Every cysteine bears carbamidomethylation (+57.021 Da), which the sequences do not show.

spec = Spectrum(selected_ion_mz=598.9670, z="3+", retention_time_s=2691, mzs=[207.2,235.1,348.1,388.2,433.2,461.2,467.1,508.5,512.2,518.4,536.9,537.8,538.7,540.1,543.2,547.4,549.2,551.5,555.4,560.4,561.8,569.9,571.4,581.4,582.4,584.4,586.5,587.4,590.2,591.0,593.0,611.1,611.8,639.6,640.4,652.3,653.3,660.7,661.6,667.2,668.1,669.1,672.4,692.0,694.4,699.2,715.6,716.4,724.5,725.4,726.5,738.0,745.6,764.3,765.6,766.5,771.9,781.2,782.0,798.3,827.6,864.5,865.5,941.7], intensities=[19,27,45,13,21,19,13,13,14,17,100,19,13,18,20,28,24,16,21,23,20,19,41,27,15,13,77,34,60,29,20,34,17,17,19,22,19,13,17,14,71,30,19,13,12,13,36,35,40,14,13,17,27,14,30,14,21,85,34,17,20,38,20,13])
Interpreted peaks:
mz,ion
668.1,y12++
724.5,y13++
781.2,y14++
235.1,b2+
348.1,b3+
461.2,b4+
590.2,b11++
207.2,a2+
518.4,b5+ or y4+
639.6,y11++ or b12++
Match: YALIGSQCDVAVHSFK
Reliability: fairly confident
Alternatives: none
PTMs: only the fixed ones | Chemical formula: C80H123N21O24S | Share of listed intensity explained: 24% | Bond coverage: 4 of 15 | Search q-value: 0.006 | Protein match: Porphobilinogen deaminase (hemC, U1FB91) | Protein's organism: Cutibacterium granulosum | Neutral mass: 1793.879 Da | Stretches of unproven order: Y1-A2, G5-A11, V12-K16

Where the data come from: This one is from Cutibacterium granulosum DSM 20700. The digest was prepared with trypsin. How were the spectra acquired? On Orbitrap Fusion Lumos, using CID. Fragments were measured at unit resolution, so match them within 0.5 m/z.